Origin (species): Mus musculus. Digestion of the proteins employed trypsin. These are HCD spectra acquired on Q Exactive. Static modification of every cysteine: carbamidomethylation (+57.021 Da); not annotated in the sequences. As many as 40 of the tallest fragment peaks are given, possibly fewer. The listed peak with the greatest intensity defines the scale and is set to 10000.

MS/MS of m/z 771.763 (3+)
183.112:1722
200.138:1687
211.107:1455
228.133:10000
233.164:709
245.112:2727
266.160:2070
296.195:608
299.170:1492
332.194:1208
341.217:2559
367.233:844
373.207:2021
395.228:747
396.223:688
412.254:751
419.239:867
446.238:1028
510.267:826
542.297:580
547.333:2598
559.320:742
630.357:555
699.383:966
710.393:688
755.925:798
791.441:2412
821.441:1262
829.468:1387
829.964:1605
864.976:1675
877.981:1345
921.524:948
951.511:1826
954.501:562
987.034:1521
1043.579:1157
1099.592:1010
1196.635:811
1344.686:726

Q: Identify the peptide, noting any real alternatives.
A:
  LNLAFIANLFNKYPALHKPE (confidence 99%)

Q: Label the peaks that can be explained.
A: {"a2": 200.138, "b2-NH3": 211.107, "b2": 228.133, "y2": 245.112, "internal-HK": 266.160, "internal-NLA": 299.170, "internal-LAF": 332.194, "b3": 341.217, "y3": 373.207, "b4-NH3": 395.228, "y7++": 396.223, "b4": 412.254, "internal-PALH": 419.239, "internal-NLAF": 446.238, "y4": 510.267, "b5-NH3": 542.297, "internal-PALHK": 547.333, "b5": 559.320, "y7": 791.441, "y14++": 821.441, "y15++": 877.981, "y16++": 951.511, "y8": 954.501, "y17++": 987.034, "y18++": 1043.579, "y10": 1196.635}

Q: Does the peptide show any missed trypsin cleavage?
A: No cut occurred after K12, so the count is 1.

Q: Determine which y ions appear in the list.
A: y2, y3, y4, y7, y8, y10, y14, y15, y16, y17 and y18.

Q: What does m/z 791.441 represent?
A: The ion y7 gives the peak at m/z 791.441; it corresponds to the last 7 residues (PALHKPE), charge 1+.